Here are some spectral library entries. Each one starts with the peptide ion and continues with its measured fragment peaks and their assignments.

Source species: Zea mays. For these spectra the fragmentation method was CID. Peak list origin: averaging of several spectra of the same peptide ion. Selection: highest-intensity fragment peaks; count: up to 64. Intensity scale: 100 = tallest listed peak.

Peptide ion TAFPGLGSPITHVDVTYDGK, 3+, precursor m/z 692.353
320.154:9 "b3";
583.265:4 "y5";
585.960:74 "y17+++";
634.982:48 "y18+++";
672.833:6 "y12++";
682.328:5 "y6";
716.351:4 "y13++";
723.394:3;
744.860:21 "y14++";
776.874:4;
777.378:5;
797.357:7 "y7";
801.404:8 "y15++";
829.913:18 "y16++";
869.434:5 "y17-H2O++";
878.437:100 "y17++";
896.422:5 "y8";
951.971:11 "y18++";
1033.484:4 "y9";
1134.532:3 "y10"
Confidence: 99%

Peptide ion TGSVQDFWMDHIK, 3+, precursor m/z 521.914
366.168:15 "DHI internal";
384.129:25 "MDH internal";
430.188:14 "SVQD internal";
512.274:37 "y4";
542.261:30;
588.256:19 "b6";
596.306:26;
601.762:26 "y9-NH3++";
610.272:20 "y9++";
639.314:17;
643.315:100 "y5";
655.292:10;
710.325:84;
731.832:15 "y12++";
732.339:19 "y12++ iso1";
735.319:13 "b7";
738.381:32;
740.389:19;
755.470:10;
823.404:37;
824.410:47;
829.390:90 "y6";
976.452:20 "y7";
1091.478:18 "y8";
1092.482:20 "y8 iso1";
1219.540:25 "y9"
Confidence: 99%